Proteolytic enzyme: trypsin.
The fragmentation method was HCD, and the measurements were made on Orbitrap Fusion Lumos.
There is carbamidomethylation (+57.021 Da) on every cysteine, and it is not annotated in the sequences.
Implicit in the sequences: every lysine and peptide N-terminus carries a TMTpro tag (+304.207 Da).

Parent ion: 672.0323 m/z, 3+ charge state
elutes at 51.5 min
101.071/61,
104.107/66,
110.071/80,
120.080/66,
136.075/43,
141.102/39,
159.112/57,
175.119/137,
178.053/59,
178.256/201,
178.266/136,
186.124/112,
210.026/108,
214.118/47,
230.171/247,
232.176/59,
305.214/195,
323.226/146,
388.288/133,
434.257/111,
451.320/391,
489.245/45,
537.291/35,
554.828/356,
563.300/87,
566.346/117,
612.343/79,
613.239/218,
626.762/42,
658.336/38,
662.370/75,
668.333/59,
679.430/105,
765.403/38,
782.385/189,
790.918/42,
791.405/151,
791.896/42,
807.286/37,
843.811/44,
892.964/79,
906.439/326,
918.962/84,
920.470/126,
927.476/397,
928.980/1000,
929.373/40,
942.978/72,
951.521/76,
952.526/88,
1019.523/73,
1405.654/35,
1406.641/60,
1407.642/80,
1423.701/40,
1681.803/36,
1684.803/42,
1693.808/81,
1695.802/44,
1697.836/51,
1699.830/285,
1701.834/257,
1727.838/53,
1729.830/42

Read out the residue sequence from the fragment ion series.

The precursor, m/z 672.0323 with charge state 3+, has neutral mass 2013.075 Da.

From the C-terminus, the y series, with water plus one proton (19.018) as its origin:
y1 451.320: +432.302 = K(+304.21)
y2 566.346: +115.026 = D
y3 679.430: +113.084 = L/I
Step from the last y ion to MH+: 1334.65 = an unresolved gap

b ladder, starting at 1.007 for a proton, read from the N-terminus:
b1 434.257: +433.250 = E with the terminal +304.21
b2 563.300: +129.043 = E
b3 662.370: +99.070 = V
b4 791.405: +129.035 = E
b5 906.439: +115.034 = D
b6 1019.523: +113.084 = L/I

Across the two ladders, b 1019.523 to the complement of y 679.430: 316.14 = a gap (could be C(+57.02) + R, in either order)

These singly charged ions give only part of the sequence: EEVEDL(316.14 Da)LDK. L stands for leucine or isoleucine, which have the same mass.

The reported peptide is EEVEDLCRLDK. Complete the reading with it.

316.14 = C[Carbamidomethyl]R (calculated 316.132)
Calculated mass 2013.070 Da; observed 2013.075 Da.

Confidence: secure, 99%
Peak annotations:
y(1)	451.320
y(2)	566.346
y(3)	679.430
y(6)^2	554.828
y(7)^2	612.343
y(10)^2	790.918
b(1)	434.257
b(2)	563.300
b(3)	662.370
b(4)	791.405
b(5)	906.439
b(6)	1019.523
b(8)^2	668.333
b(10)^2	782.385
intact tag	305.214